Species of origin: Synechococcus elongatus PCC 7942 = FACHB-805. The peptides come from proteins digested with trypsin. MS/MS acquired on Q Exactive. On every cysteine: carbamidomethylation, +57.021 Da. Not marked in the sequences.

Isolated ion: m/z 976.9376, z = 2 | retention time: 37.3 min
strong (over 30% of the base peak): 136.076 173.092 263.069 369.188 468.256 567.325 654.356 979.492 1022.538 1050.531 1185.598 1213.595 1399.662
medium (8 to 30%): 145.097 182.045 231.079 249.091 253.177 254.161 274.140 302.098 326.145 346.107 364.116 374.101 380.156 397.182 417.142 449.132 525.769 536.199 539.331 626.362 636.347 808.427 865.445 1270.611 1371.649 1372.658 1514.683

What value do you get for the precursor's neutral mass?
1951.861 Da, which is the difference m/z − 1.00728 multiplied by 2.

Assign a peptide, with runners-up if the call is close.
RPDVVSPGGNAYGEDM(ox)TAT
Confidence: confident

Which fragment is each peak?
{"254.161": "b2 +RP", "369.188": "b3 +D", "468.256": "b4 +V", "567.325": "b5 +V", "654.356": "b6 +S", "808.427": "b8 +PG", "865.445": "b9 +G", "979.492": "b10 +N", "1050.531": "b11 +A", "525.769": "b11 2+", "1213.595": "b12 +Y", "1270.611": "b13 +G", "1399.662": "b14 +E", "1514.683": "b15 +D", "173.092": "y2-H2O", "274.140": "y3-H2O", "536.199": "y5-H2O", "636.347": "b6-H2O", "539.331": "a5", "626.362": "a6", "1022.538": "a11", "1185.598": "a12", "231.079": "int(M(ox)T-H2O)", "249.091": "int(M(ox)T)", "263.069": "int(DM(ox))", "302.098": "int(GED)", "326.145": "int(PGGN)", "346.107": "int(DM(ox)T-H2O)", "364.116": "int(DM(ox)T)", "397.182": "int(PGGNA)", "449.132": "int(GEDM(ox))", "136.076": "immonium Y"}

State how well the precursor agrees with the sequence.
Expected m/z 976.9364; deviation +1.3 ppm.

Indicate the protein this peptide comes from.
Allophycocyanin alpha chain (apcA, P06112, Synechococcus sp.), residues 62 to 80.